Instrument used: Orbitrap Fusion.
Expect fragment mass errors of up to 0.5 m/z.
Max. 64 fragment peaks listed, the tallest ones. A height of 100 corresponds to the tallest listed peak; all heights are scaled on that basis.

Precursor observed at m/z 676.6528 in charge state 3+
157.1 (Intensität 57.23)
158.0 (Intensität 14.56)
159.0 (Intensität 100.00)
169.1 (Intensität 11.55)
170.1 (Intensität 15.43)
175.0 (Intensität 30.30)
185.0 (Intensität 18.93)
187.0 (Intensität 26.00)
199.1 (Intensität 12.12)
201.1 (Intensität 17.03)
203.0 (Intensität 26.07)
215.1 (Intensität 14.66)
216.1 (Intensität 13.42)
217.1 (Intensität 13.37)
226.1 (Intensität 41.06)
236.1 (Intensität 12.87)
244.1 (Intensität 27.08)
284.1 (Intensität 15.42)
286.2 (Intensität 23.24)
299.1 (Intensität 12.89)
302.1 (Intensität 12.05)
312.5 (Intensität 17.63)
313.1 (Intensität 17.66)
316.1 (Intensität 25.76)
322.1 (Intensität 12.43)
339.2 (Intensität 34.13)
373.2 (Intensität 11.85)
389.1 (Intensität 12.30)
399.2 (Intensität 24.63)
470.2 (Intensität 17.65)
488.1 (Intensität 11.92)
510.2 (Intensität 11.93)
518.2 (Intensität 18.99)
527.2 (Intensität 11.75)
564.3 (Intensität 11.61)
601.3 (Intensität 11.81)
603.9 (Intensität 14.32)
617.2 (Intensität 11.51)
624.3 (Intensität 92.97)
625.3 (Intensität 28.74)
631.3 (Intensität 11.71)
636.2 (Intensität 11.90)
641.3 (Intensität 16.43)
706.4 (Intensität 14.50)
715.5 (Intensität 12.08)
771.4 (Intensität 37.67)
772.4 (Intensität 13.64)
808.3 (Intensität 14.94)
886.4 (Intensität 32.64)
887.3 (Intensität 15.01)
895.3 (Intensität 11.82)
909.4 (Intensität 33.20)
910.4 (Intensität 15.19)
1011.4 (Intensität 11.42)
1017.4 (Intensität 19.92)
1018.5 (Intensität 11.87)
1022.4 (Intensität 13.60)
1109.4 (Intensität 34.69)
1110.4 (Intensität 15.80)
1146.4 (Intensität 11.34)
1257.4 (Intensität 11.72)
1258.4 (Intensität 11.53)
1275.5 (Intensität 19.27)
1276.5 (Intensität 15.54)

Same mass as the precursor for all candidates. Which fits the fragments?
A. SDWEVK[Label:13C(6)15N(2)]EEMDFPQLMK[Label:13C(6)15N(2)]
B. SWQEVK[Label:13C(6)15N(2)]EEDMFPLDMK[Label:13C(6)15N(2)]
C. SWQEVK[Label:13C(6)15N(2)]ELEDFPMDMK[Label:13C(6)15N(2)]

The answer is A, SDWEVK[Label:13C(6)15N(2)]EEMDFPQLMK[Label:13C(6)15N(2)].

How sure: 0.99
Matched peaks: y2 = 286.2, y3 = 399.2, y4 = 527.2, y5 = 624.3, y6 = 771.4, y7 = 886.4, y8 = 1017.4, y9 = 1146.4, y10 = 1275.5, y11++ = 706.4, b2 = 203.0, b3 = 389.1, b4 = 518.2, b5 = 617.2, b8 = 1011.4, b10 = 1257.4, y4-NH3 = 510.2, b2-H2O = 185.0, a2 = 175.0, immonium W = 159.0, y5 iso1 = 625.3, y6 iso1 = 772.4, y7 iso1 = 887.3, y8 iso1 = 1018.5, b10 iso1 = 1258.4, y10 iso1 = 1276.5